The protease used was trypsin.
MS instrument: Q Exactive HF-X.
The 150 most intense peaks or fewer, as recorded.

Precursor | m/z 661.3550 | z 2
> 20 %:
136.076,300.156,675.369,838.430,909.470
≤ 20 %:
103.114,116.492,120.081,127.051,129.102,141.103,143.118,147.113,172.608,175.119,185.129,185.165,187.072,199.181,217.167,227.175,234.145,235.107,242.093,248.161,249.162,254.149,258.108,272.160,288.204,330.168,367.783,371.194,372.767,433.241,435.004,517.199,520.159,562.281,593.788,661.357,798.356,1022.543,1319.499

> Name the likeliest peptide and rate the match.
ADLIAYIEQASK - 0.99

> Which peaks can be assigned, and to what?
129.102	y1-H2O
136.076	imm(Y)
147.113	y1
185.129	internal IA
187.072	b2
199.181	internal LI-CO
227.175	internal LI
234.145	y2
235.107	internal AY
258.108	internal EQ
272.160	a3
300.156	b3
371.194	internal IEQ
433.241	y4
562.281	y5
661.357	precursor^2
675.369	y6
838.430	y7
909.470	y8
1022.543	y9

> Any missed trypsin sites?
None present.

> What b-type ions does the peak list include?
b2 and b3.

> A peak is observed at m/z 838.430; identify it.
m/z 838.430 corresponds to y7, i.e. the last 7 residues (YIEQASK), charge 1+.